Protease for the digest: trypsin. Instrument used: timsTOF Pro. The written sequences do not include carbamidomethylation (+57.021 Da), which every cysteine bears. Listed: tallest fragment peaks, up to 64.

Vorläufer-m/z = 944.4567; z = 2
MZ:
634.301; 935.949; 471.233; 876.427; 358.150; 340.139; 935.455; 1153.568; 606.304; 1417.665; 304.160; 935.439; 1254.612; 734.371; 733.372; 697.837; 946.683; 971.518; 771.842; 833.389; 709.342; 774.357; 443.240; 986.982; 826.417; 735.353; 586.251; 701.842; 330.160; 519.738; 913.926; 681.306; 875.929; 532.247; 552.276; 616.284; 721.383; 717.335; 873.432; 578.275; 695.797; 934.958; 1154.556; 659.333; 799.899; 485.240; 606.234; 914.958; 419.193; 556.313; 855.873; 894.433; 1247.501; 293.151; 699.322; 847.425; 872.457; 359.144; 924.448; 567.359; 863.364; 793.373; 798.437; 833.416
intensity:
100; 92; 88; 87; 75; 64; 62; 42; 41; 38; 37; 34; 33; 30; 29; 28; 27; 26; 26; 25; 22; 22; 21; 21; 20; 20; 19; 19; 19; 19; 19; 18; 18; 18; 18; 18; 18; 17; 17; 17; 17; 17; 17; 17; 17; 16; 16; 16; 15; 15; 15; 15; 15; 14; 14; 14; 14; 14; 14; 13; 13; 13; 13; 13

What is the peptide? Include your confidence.
1) HGYIYTGTYVWKDER | confident, 99%

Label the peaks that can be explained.
y2 = 304.16; y3 = 419.19; y5 = 733.37; y9 = 1153.57; y10 = 1254.61; y11 = 1417.67; y11^2 = 709.34; y13^2 = 847.43; y14^2 = 875.93; b3 = 358.15; b4 = 471.23; b5 = 634.30; b6 = 735.35; b10^2 = 578.28; b3-H2O = 340.14; b5-H2O = 616.28; b6-H2O = 717.34; b7-H2O = 774.36; b9-H2O^2 = 519.74; a3 = 330.16; a4 = 443.24; a5 = 606.30; parent-H2O^2 = 935.46; parent-NH3^2 = 935.95